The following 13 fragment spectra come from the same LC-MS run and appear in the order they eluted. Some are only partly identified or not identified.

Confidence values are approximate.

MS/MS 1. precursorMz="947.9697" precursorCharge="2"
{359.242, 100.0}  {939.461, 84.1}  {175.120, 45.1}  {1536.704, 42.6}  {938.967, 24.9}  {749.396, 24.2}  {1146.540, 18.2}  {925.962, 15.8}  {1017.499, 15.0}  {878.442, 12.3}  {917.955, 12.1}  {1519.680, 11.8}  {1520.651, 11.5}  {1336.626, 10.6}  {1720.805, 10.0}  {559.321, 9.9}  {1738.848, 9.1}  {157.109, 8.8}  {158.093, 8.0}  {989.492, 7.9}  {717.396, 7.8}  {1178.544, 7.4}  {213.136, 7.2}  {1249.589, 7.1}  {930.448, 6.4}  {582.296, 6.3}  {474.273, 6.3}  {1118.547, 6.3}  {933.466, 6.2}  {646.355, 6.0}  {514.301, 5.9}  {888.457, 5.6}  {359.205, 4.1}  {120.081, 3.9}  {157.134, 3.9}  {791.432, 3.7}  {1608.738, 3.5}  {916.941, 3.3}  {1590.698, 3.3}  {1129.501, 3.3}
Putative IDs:
* RTTSISAGNEEFQDAIR - 0.99
Bonds covered: 11 of 16
Explained peaks: 120.08 imm(F), 157.11 y1-H2O, 158.09 y1-NH3, 175.12 y1, 359.21 b3, 359.24 y3, 474.27 y4, 559.32 b5, 646.36 b6, 717.40 b7, 749.40 y6, 878.44 y7, 888.46 b9, 938.97 precursor-H2O²⁺, 939.46 precursor-NH3²⁺, 1017.50 b10, 1118.55 a11, 1129.50 b11-NH3, 1146.54 b11, 1178.54 y10, 1249.59 y11, 1336.63 y12, 1519.68 b14-NH3, 1536.70 b14, 1590.70 b15-NH3, 1720.81 b16, 1738.85 y16

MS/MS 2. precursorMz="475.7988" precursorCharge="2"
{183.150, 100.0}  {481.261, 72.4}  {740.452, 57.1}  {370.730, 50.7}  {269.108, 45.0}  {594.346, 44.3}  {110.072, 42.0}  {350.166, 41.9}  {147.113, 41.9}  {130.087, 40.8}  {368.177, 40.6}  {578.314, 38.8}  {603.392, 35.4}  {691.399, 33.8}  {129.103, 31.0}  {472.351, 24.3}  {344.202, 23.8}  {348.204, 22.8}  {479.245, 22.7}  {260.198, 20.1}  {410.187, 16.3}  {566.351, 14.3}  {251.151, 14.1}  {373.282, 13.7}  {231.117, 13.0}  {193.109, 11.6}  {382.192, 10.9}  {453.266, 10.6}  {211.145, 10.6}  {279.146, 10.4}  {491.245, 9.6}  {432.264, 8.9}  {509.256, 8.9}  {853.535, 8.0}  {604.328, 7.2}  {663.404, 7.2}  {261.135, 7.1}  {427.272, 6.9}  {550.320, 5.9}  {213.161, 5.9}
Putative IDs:
* PIHMVLIK - 0.99
Bonds covered: 7 of 7
Explained peaks: 110.07 imm(H), 129.10 y1-H2O, 130.09 y1-NH3, 147.11 y1, 183.15 a2, 211.15 b2, 213.16 int. VL, 231.12 int. MV, 251.15 int. IH, 260.20 y2, 269.11 int. HM, 344.20 int. MVL, 348.20 b3, 368.18 int. HMV, 370.73 y6²⁺, 373.28 y3, 382.19 int. IHM, 427.27 y7²⁺, 472.35 y4, 479.25 b4, 481.26 int. IHMV, 550.32 a5, 578.31 b5, 603.39 y5, 663.40 a6, 691.40 b6, 740.45 y6, 853.54 y7

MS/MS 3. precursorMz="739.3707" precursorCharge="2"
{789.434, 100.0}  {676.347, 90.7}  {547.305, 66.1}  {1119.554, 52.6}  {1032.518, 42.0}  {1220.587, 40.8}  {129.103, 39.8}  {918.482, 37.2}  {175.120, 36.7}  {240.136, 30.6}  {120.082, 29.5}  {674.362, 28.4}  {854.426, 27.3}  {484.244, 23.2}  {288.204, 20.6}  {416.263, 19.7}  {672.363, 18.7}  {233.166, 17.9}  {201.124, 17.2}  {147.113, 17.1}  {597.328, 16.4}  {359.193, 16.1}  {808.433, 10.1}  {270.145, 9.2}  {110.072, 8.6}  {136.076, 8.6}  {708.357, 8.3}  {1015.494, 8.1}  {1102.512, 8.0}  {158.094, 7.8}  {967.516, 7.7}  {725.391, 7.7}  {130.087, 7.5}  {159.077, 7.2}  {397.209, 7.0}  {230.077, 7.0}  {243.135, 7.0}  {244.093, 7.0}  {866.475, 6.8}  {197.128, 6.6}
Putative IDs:
* ASVTSNEIEMQLR - 0.99
Bonds covered: 11 of 12
Explained peaks: 158.09 y1-NH3, 159.08 b2, 175.12 y1, 201.12 int. VT, 240.14 b3-H2O, 243.14 int. EI, 244.09 int. NE, 288.20 y2, 359.19 b4, 416.26 y3, 547.31 y4, 676.35 y5, 789.43 y6, 918.48 y7, 1015.49 y8-NH3, 1032.52 y8, 1119.55 y9, 1220.59 y10

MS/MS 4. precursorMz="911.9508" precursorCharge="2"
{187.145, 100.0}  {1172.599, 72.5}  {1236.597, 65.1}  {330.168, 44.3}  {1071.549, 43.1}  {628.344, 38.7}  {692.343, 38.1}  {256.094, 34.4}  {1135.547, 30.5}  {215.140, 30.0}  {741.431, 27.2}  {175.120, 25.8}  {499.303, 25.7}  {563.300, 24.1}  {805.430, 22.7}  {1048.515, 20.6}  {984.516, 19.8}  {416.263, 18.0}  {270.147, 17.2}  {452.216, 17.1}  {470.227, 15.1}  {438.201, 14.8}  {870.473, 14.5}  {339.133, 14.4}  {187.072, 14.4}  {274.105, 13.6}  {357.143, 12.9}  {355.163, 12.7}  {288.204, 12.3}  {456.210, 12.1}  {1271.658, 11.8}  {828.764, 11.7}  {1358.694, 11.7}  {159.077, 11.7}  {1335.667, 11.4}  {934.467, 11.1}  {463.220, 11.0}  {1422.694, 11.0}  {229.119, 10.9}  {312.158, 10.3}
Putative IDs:
* TIDASVTSNEIEM[+15.9949]QLR - 0.99
Bonds covered: 14 of 15
Explained peaks: 159.08 int. AS, 175.12 y1, 187.07 int. DA, 187.15 a2, 215.14 b2, 229.12 int. ID, 256.09 int. DAS-H2O, 274.11 int. DAS, 288.20 y2, 312.16 b3-H2O, 330.17 b3, 416.26 y3, 470.23 b5-H2O, 499.30 y4-CH4SO, 563.30 y4, 628.34 y5-CH4SO, 692.34 y5, 741.43 y6-CH4SO, 805.43 y6, 870.47 y7-CH4SO, 934.47 y7, 984.52 y8-CH4SO, 1048.52 y8, 1071.55 y9-CH4SO, 1135.55 y9, 1172.60 y10-CH4SO, 1236.60 y10, 1271.66 y11-CH4SO, 1335.67 y11, 1358.69 y12-CH4SO, 1422.69 y12

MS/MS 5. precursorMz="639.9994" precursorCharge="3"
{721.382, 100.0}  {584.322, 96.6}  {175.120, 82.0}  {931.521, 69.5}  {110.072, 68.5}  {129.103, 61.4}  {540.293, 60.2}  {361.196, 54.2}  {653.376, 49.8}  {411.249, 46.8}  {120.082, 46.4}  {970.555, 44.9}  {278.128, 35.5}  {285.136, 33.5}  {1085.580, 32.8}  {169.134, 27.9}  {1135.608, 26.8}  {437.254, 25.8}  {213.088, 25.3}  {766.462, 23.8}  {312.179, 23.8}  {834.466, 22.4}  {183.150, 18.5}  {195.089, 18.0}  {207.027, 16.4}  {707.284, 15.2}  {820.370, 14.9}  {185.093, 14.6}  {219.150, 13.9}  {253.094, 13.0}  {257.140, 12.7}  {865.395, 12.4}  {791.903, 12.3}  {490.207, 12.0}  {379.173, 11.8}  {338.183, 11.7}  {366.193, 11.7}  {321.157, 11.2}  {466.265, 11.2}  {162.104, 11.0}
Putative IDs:
* PDGHTFKGFPIHFVYR - 0.99
Bonds covered: 9 of 15
Explained peaks: 110.07 imm(H), 120.08 imm(F), 175.12 y1, 185.09 a2, 195.09 int. GH, 213.09 b2, 257.14 int. HF-CO, 285.14 int. HF, 321.16 y2-NH3, 338.18 y2, 361.20 y5²⁺, 437.25 y3, 466.27 y7²⁺, 490.21 b5-H2O, 584.32 y4, 721.38 y5, 834.47 y6, 931.52 y7, 1135.61 y9

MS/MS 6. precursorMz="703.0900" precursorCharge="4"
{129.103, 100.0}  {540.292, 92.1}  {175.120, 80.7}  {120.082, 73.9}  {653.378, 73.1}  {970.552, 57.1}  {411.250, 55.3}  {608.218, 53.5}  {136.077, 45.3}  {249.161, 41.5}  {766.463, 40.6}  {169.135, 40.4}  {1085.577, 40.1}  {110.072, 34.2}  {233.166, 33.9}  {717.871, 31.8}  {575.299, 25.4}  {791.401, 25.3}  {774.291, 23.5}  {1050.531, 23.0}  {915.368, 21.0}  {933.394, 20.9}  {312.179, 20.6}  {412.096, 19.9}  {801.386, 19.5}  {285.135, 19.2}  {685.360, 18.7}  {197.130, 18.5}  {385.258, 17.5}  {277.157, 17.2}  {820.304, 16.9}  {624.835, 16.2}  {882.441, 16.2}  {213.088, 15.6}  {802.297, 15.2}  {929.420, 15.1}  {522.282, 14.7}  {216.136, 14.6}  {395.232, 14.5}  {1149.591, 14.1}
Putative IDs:
* [+43.0058]-RSKPVPC[+57.0215]AC[+57.0215]EPDFHDGFLLEVHR - 0.90
Bonds covered: 10 of 22
Explained peaks: 110.07 imm(H), 120.08 imm(F), 169.14 int. PV-CO, 175.12 y1, 197.13 int. PV, 213.09 int. PD, 216.14 int. SK, 285.14 int. FH, 312.18 y2, 411.25 y3, 522.28 y4-H2O, 540.29 y4, 653.38 y5, 685.36 y11²⁺, 766.46 y6, 791.40 y13²⁺, 970.55 y8, 1085.58 y9

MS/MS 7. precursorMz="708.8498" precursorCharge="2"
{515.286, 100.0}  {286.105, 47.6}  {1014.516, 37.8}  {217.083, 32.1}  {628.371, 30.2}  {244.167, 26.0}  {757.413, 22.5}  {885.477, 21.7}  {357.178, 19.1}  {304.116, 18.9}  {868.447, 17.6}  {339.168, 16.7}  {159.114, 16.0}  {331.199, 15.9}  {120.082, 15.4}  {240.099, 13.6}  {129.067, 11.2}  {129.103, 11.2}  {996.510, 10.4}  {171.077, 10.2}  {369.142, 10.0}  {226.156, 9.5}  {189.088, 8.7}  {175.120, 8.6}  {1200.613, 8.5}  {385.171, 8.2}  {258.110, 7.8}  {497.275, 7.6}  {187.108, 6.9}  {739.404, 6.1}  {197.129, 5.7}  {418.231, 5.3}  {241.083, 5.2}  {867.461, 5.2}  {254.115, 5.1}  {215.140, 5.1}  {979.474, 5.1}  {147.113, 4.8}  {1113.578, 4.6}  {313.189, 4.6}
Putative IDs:
* TDSVEQELPSSPK - 0.99
Bonds covered: 11 of 12
Explained peaks: 129.10 y1-H2O, 147.11 y1, 159.11 int. SV-CO, 187.11 int. SV, 189.09 a2, 217.08 b2, 226.16 y2-H2O, 240.10 int. EQ-H2O, 244.17 y2, 258.11 int. EQ, 286.11 b3-H2O, 304.12 b3, 313.19 y3-H2O, 331.20 y3, 339.17 int. VEQ-H2O, 357.18 int. VEQ, 385.17 b4-H2O, 418.23 y4, 497.28 y5-H2O, 515.29 y5, 628.37 y6, 739.40 y7-H2O, 757.41 y7, 867.46 y8-H2O, 868.45 y8-NH3, 885.48 y8, 996.51 y9-H2O, 1014.52 y9, 1113.58 y10, 1200.61 y11

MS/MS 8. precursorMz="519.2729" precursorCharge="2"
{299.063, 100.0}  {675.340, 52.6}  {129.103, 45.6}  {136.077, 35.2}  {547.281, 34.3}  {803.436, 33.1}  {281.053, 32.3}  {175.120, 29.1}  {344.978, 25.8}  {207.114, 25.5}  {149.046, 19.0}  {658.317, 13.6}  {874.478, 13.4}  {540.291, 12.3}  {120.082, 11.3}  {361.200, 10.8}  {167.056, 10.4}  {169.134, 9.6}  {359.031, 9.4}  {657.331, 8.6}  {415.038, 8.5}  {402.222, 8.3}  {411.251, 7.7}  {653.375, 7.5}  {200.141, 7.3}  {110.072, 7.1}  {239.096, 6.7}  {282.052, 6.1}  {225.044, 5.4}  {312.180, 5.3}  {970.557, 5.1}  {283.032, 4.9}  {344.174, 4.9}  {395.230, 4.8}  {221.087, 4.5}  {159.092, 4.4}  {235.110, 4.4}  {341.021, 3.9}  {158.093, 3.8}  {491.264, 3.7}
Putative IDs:
* YAKQWWR - 0.99
Bonds covered: 6 of 6
Explained peaks: 136.08 imm(Y), 158.09 y1-NH3, 159.09 imm(W), 175.12 y1, 200.14 int. AK, 207.11 a2, 235.11 b2, 344.17 y2-NH3, 361.20 y2, 402.22 y5²⁺, 491.26 b4, 547.28 y3, 657.33 y4-H2O, 658.32 y4-NH3, 675.34 y4, 803.44 y5, 874.48 y6

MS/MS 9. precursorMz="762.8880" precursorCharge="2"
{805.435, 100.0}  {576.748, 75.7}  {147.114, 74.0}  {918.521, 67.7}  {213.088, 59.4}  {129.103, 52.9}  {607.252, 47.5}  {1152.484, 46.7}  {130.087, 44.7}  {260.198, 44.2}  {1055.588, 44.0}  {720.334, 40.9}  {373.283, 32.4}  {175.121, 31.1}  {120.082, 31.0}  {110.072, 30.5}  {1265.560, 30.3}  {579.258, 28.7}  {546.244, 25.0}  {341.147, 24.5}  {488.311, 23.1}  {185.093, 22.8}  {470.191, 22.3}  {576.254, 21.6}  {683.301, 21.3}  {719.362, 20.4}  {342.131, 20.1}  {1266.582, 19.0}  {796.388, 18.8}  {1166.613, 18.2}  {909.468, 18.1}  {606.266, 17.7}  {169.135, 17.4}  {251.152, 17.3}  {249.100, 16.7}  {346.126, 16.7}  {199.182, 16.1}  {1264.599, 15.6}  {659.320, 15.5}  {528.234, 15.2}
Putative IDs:
* PDQ[+0.9840]QHLSTEDLIK - 0.70
* PDQQ[+0.9840]HLSTEDLIK - 0.20
These differ only in where the modification sits.
Explained peaks for the first candidate: 110.07 imm(H), 129.10 y1-H2O, 130.09 y1-NH3, 147.11 y1, 185.09 a2, 213.09 b2, 251.15 int. HL, 260.20 y2, 342.13 b3, 346.13 int. TED, 373.28 y3, 470.19 b4, 488.31 y4, 576.75 b10²⁺, 579.26 a5, 607.25 b5, 720.33 b6, 805.44 y7, 918.52 y8, 1055.59 y9, 1152.48 b10, 1166.61 y10-NH3

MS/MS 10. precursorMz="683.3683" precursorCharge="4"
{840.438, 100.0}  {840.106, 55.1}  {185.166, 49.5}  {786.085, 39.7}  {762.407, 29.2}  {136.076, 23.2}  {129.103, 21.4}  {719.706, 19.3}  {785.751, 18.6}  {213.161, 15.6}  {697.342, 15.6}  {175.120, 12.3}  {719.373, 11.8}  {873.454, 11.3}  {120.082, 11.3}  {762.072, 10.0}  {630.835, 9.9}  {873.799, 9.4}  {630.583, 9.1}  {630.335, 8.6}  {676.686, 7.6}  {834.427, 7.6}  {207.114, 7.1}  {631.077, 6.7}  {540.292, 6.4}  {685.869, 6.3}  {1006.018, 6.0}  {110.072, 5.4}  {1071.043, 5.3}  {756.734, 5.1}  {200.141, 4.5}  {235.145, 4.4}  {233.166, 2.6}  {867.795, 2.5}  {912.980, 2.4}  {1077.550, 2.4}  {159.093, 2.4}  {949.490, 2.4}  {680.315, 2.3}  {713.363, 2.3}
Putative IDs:
* LVYAKQWWREYLQIRPSHNSR - 0.90
Bonds covered: 7 of 20
Explained peaks: 110.07 imm(H), 136.08 imm(Y), 159.09 imm(W), 175.12 y1, 185.17 a2, 200.14 int. AK, 213.16 b2, 630.34 y19⁴⁺, 630.58 y19⁴⁺ 13C, 630.84 y19⁴⁺ 13C2, 676.69 y15³⁺, 680.32 y6-NH3, 685.87 y11²⁺, 697.34 y6, 719.37 y16³⁺, 719.71 y16³⁺ 13C, 762.07 y17³⁺, 840.11 y19³⁺, 840.44 y19³⁺ 13C, 912.98 y14-NH3²⁺, 1006.02 y15-NH3²⁺

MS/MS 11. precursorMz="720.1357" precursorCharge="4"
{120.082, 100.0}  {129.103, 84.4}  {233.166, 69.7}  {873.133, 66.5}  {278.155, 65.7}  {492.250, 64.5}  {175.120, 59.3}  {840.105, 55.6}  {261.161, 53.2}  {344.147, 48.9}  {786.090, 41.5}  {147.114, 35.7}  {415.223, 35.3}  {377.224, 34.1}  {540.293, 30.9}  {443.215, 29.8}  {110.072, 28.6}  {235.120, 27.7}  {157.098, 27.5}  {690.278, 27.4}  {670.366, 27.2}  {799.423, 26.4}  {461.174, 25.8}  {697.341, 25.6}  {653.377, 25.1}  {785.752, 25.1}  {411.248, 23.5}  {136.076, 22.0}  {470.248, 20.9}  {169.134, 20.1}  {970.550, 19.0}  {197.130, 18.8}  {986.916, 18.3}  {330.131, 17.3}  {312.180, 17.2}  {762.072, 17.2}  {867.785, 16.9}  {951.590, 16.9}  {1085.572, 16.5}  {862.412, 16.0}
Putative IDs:
* FLVYAKQWWREYLQIRPSHNSR - 0.90
Bonds covered: 6 of 21
Explained peaks: 110.07 imm(H), 120.08 imm(F), 136.08 imm(Y), 175.12 y1, 233.17 a2, 261.16 b2, 697.34 y6, 762.07 y17³⁺, 785.75 y18³⁺, 786.09 y18³⁺ 13C, 840.11 y19³⁺, 873.13 y20³⁺

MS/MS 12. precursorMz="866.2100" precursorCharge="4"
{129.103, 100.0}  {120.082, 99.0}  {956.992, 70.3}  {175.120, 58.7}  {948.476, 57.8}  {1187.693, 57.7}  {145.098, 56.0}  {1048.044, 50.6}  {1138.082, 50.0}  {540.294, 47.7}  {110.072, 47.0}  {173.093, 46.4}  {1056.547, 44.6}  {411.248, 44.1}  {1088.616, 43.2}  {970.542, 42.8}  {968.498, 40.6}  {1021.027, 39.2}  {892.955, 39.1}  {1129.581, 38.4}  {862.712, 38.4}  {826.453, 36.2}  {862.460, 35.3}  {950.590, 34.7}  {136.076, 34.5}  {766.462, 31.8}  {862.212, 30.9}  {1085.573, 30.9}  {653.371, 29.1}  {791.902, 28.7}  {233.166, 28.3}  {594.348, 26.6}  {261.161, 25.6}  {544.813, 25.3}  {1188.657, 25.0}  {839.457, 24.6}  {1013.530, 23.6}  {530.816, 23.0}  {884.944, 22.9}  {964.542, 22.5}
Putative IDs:
* TAEKERLFLVYAKQWWREYLQIRPSHN - 0.90
Bonds covered: 8 of 26
Explained peaks: 110.07 imm(H), 120.08 imm(F), 136.08 imm(Y), 145.10 a2, 173.09 b2, 233.17 int. LF-CO, 261.16 int. LF, 544.81 b9²⁺, 594.35 b10²⁺, 839.46 b14²⁺, 892.96 y13²⁺, 948.48 y14-NH3²⁺, 956.99 y14²⁺, 964.54 y8, 1021.03 y15²⁺, 1048.04 y16-NH3²⁺, 1056.55 y16²⁺, 1088.62 b9, 1129.58 y17-NH3²⁺, 1138.08 y17²⁺, 1187.69 b10

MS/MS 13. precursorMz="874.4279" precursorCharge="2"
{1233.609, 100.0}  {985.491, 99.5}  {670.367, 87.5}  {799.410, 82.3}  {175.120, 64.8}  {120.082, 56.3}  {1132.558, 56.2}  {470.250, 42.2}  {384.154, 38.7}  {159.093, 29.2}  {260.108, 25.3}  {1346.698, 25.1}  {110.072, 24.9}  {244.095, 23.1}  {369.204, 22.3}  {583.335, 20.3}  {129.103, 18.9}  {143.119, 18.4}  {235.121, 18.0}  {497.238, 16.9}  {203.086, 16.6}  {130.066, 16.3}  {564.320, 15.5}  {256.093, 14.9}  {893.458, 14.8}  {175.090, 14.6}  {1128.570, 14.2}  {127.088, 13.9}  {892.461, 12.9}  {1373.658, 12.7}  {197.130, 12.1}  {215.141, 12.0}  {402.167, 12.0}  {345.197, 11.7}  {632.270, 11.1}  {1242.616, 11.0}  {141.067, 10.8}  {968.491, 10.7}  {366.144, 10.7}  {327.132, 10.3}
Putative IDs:
* GTDGAITFWESLTGHR - 0.99
Bonds covered: 10 of 15
Explained peaks: 110.07 imm(H), 120.08 imm(F), 141.07 b2-H2O, 159.09 imm(W), 175.12 y1, 197.13 int. IT-H2O, 215.14 int. IT, 244.10 int. DGA, 256.09 b3-H2O, 369.20 y3, 384.15 b5-H2O, 402.17 b5, 470.25 y4, 497.24 b6-H2O, 583.34 y5, 670.37 y6, 799.41 y7, 985.49 y8, 1132.56 y9, 1233.61 y10, 1346.70 y11

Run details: The sample derives from Homo sapiens. Fragment ions were generated by HCD.